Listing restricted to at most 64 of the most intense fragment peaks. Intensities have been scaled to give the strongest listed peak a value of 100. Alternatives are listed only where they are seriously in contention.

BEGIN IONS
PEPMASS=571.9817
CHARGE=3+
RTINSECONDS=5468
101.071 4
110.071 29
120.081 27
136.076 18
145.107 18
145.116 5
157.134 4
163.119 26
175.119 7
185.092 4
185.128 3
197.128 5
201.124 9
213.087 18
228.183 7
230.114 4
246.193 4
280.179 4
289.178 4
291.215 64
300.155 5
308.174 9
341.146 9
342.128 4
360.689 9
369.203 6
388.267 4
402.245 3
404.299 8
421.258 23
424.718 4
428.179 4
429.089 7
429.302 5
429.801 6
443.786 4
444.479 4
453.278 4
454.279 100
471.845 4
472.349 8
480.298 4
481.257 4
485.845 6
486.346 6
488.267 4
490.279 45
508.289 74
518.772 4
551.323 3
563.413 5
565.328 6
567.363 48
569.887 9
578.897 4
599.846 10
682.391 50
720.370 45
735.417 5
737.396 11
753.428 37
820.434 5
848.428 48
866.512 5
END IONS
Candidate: [iTRAQ4plex]-YISPDQLADLYK[iTRAQ4plex] 0.99
Modifications: an iTRAQ 4-plex tag on the N-terminus and an iTRAQ 4-plex tag on K12 | Elemental formula: C74[13C]6H124N16[15N]2O23 | Error: +0.2 ppm | Bond coverage: 10 of 11 | Taxon: Homo sapiens | Neutral mass: 1712.923 Da | Order taken from the database: P4-D5
Fragment assignments:
101.071	Q immonium
136.076	Y immonium
157.134	int(LA-CO)
185.092	int(SP)
185.128	int(LA)
201.124	int(IS)
213.087	int(PD)
280.179	a1
291.215	y1
300.155	int(LAD)
308.174	b1
341.146	int(PDQ)
421.258	b2
428.179	int(SPDQ)
454.279	y2
480.298	a3
490.279	b3-H2O
508.289	b3
567.363	y3
682.391	y4
720.370	b5
735.417	y5-H2O
753.428	y5
820.434	a6
848.428	b6
866.512	y6

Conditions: The sample derives from Homo sapiens. Quantitative proteomics comparing a metastatic clone of the colorectal cancer cell line HCT116 with its non-metastatic parent clone. Samples were iTRAQ 4-plex labelled (metastatic: 116/117. Protein digestion was performed with trypsin. Instrument = LTQ Orbitrap Velos.